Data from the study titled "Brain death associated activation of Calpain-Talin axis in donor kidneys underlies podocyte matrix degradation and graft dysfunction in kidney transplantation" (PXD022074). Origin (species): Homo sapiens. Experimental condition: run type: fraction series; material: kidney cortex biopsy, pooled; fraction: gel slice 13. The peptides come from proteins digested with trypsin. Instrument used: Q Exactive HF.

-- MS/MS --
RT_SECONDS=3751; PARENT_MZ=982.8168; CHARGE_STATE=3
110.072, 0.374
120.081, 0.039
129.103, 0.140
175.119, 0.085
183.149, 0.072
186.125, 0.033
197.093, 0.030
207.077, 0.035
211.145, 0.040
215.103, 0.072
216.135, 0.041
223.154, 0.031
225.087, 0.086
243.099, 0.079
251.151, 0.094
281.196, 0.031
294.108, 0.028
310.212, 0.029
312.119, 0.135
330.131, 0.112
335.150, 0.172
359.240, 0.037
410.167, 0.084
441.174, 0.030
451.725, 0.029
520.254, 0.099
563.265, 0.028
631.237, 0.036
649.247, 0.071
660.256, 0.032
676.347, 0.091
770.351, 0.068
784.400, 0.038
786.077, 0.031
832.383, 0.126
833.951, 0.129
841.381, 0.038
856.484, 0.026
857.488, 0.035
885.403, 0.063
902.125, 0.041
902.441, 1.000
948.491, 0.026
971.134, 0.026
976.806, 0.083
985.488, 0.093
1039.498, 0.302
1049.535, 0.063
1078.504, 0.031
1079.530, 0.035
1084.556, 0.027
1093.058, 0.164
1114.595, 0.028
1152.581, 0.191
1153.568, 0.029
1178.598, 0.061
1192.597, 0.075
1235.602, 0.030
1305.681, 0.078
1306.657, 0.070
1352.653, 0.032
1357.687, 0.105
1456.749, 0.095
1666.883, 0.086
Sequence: (ac)-EASFDGISKFEVNNTILHPEIVEC(cam)R (85%)
PTMs: acetylation on the N-terminus and carbamidomethylation on C24
Molecular formula: C129H200N34O43S
Calculated mass: 2945.4229 Da
Precursor mass error: +1.9 ppm
Intensity explained: 72%
Bonds covered: 15 of 24
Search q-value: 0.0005
Protein match: Xaa-Pro dipeptidase (PEPD, P12955)
Location: 160-184
Species: Homo sapiens
Neutral mass: 2945.429 Da
Fragment ions: H immonium 110.072; F immonium 120.081; y1 175.119; a2 215.103; internal SK 216.135; internal LH-CO 223.154; b2-H2O 225.087; b2 243.099; internal LH 251.151; b3-H2O 312.119; b3 330.131; y2 335.150; y7^2 451.725; y8^2 520.254; y4 563.265; b6-H2O 631.237; b6 649.247; y5 676.347; b15-H2O^2 832.383; b15^2 841.381; y7-NH3 885.403; y23^3 902.125; y7 902.441; prec-H2O^3 976.806; y16^2 985.488; y8 1039.498; y17^2 1049.535; y18-NH3^2 1084.556; y18^2 1093.058; y9 1152.581; b21^2 1192.597; b23^2 1306.657; b12 1352.653